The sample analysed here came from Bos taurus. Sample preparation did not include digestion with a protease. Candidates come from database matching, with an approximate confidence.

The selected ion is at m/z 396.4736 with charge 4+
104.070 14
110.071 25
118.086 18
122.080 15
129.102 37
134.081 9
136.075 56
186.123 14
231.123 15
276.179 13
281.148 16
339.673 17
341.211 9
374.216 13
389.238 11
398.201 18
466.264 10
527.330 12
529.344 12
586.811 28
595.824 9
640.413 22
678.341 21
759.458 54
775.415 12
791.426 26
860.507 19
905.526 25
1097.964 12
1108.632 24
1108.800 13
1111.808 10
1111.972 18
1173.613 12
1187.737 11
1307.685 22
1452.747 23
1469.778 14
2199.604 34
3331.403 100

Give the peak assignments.
Y immonium 136.075, b6-H2O 759.458, H immonium 110.071, b7 905.526, y12-NH3 1452.747, b5 640.413, y6 678.341, internal PDGK 398.201, y1 118.086, y6^2+ 339.673, y2 281.148, y12 1469.778, internal ERLK 527.330, b6^2+ 389.238, y4 466.264

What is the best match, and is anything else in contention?
  LERLKHQPDGKYV: 99%

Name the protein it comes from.
C-1-tetrahydrofolate synthase, cytoplasmic (MTHFD1, A4FUD0), residues 360 to 372.

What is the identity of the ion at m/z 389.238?
m/z 389.238 is b6^2+: the first 6 residues (LERLKH), charge 2+.

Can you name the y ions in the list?
y1, y2, y4, y6 and y12.